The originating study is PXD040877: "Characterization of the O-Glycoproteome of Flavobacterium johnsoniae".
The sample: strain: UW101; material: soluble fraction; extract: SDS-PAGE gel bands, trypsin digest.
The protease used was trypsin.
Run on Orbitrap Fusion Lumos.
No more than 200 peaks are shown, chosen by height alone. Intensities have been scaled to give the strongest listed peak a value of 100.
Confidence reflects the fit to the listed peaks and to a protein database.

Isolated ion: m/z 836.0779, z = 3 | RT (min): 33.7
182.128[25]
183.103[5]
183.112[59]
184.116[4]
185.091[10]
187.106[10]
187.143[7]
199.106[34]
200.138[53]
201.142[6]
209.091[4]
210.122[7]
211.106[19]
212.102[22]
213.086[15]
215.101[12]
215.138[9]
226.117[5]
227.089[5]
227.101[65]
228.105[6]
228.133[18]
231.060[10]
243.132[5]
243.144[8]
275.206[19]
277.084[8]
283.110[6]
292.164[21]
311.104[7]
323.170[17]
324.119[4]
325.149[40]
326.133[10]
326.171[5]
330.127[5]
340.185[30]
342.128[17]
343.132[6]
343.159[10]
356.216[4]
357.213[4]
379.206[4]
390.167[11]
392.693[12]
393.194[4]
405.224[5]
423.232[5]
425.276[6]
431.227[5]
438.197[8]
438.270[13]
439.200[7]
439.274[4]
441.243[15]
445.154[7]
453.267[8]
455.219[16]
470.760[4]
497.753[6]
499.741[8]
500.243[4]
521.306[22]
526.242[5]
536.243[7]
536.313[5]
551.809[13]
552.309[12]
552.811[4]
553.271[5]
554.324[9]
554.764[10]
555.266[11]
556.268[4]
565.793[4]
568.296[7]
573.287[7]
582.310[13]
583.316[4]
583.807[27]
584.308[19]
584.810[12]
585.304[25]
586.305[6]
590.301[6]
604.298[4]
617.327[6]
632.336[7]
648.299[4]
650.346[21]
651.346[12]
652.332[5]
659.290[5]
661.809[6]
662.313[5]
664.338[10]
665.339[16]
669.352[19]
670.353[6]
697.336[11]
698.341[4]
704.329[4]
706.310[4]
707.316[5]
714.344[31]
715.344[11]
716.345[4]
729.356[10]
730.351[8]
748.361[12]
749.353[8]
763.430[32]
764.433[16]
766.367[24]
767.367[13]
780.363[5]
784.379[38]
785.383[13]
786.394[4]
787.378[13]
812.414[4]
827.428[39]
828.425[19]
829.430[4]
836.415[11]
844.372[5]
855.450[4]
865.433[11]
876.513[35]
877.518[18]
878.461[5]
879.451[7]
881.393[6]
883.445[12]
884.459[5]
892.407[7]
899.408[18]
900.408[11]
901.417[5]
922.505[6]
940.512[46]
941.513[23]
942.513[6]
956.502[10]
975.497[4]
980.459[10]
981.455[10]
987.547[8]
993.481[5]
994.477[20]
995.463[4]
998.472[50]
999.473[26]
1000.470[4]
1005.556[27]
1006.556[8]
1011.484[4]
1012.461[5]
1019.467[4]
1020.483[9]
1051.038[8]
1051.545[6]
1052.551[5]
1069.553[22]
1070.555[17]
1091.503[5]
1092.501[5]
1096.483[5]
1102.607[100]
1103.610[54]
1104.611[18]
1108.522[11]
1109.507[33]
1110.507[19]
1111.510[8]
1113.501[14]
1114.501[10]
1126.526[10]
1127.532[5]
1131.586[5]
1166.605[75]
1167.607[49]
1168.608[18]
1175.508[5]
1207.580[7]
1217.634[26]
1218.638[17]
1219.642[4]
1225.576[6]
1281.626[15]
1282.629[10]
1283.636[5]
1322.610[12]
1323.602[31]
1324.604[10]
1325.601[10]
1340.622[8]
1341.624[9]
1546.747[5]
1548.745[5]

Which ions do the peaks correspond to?
275.21 = y2; 438.27 = y3; 585.30 = y4; 714.34 = y5; 827.43 = y6; 940.51 = y7; 470.76 = y7²⁺; 1069.55 = y8; 1166.61 = y9; 583.81 = y9²⁺; 1281.63 = y10; 748.36 = y12²⁺; 228.13 = b2; 343.16 = b3; 1126.53 = b10; 1340.62 = b12; 521.31 = y4-CH4SO; 650.35 = y5-CH4SO; 763.43 = y6-CH4SO; 876.51 = y7-CH4SO; 922.51 = y7-H2O; 1005.56 = y8-CH4SO; 1102.61 = y9-CH4SO; 551.81 = y9-CH4SO²⁺; 1217.63 = y10-CH4SO; 1546.75 = y13-CH4SO; 210.12 = b2-H2O; 211.11 = b2-NH3; 325.15 = b3-H2O; 326.13 = b3-NH3; 536.24 = b5-H2O; 664.34 = b6-H2O; 766.37 = b7-NH3; 878.46 = b8-H2O; 879.45 = b8-NH3; 994.48 = b9-NH3; 1108.52 = b10-H2O; 1109.51 = b10-NH3; 554.76 = b10-H2O²⁺; 1207.58 = b11-H2O; 604.30 = b11-H2O²⁺; 1322.61 = b12-H2O; 1323.60 = b12-NH3; 661.81 = b12-H2O²⁺; 200.14 = a2; 324.12 = int DPE-H2O; 330.13 = int DDV; 340.19 = int PEL; 342.13 = int DPE; 356.22 = int ELL; 390.17 = int LEM(ox); 439.20 = int M(ox)YK; 441.24 = int PNKT; 445.15 = int DDVD; 453.27 = int PELL; 455.22 = int DPNK; 554.32 = int PNKTL; 582.31 = int PELLE; 669.35 = int PNKTLD; 201.14 = a2+i; 343.13 = int DPE+i; 439.27 = y3+i; 552.31 = y9-CH4SO²⁺+i; 552.81 = y9-CH4SO²⁺+2i; 555.27 = b10-H2O²⁺+i; 583.32 = int PELLE+i; 584.31 = y9²⁺+i; 584.81 = y9²⁺+2i; 586.31 = y4+i; 651.35 = y5-CH4SO+i; 662.31 = b12-H2O²⁺+i; 670.35 = int PNKTLD+i; 715.34 = y5+i; 716.35 = y5+2i; 764.43 = y6-CH4SO+i; 767.37 = b7-NH3+i; 828.43 = y6+i; 829.43 = y6+2i; 877.52 = y7-CH4SO+i; 941.51 = y7+i; 942.51 = y7+2i; 1006.56 = y8-CH4SO+i; 1070.56 = y8+i; 1103.61 = y9-CH4SO+i; 1104.61 = y9-CH4SO+2i; 1110.51 = b10-NH3+i; 1111.51 = b10-NH3+2i; 1127.53 = b10+i; 1167.61 = y9+i; 1168.61 = y9+2i; 1218.64 = y10-CH4SO+i; 1219.64 = y10-CH4SO+2i; 1282.63 = y10+i; 1283.64 = y10+2i; 1324.60 = b12-NH3+i; 1325.60 = b12-NH3+2i; 1341.62 = b12+i

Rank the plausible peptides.
#1 QVDPNKTLDDVDPELLEM(ox)YKK: almost certain, 99%
Looks chimeric with: DKIM(ox)TLADDVIVYPAHGAGSAC(cam)GK (3+), giving 357.21 = b3; 844.37 = y9; 1012.46 = y11; 1019.47 = b9